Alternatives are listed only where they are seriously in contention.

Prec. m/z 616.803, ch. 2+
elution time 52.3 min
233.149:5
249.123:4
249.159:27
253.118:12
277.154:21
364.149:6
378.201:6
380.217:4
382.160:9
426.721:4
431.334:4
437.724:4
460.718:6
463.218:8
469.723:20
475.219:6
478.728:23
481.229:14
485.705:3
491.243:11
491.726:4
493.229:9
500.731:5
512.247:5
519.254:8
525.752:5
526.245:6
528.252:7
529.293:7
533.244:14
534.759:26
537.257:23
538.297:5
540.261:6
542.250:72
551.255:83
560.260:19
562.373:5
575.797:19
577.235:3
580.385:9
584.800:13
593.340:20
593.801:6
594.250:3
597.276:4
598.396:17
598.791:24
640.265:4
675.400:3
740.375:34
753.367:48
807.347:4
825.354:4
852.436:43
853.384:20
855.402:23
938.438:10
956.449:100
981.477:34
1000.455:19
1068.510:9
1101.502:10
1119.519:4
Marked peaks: 233.15: y2 | 249.12: int(FT) | 249.16: a2 | 277.15: b2 | 378.20: b3 | 380.22: y3 | 469.72: y8-18^2 | 475.22: b4-18 | 478.73: y8^2 | 491.73: b8-18^2 | 493.23: b4 | 500.73: b8^2 | 542.25: b9-18^2 | 551.26: b9^2 | 560.26: y9^2 | 584.80: precursor-64^2 | 593.34: y5 | 640.27: b5 | 740.38: y6 | 853.38: b7 | 855.40: y7 | 938.44: y8-18 | 956.45: y8 | 1000.46: b8 | 1101.50: b9 | 1119.52: y9
Top hit: IYTDM(+15.99)GRFTI [99%]
Modifications: oxidation on M5
Intensity explained: 57%
Precursor neutral mass: 1231.591 Da
Another precursor seems to contribute: RYNYGVVESF, charge 2, m/z 617.30; its peaks: 253.12: y2 | 382.16: y3 | 481.23: y4 | 597.28: b4 | 753.37: b6 | 852.44: b7 | 981.48: b8 | 1068.51: b9

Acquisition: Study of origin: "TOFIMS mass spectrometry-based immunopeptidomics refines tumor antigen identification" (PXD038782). Source organism: Homo sapiens. Sample details: extract: HLA ligand immunoaffinity purification; method: Orbitrap Fusion Lumos DDA. Protease treatment was omitted before the peptides were measured. The method of fragmentation was CID.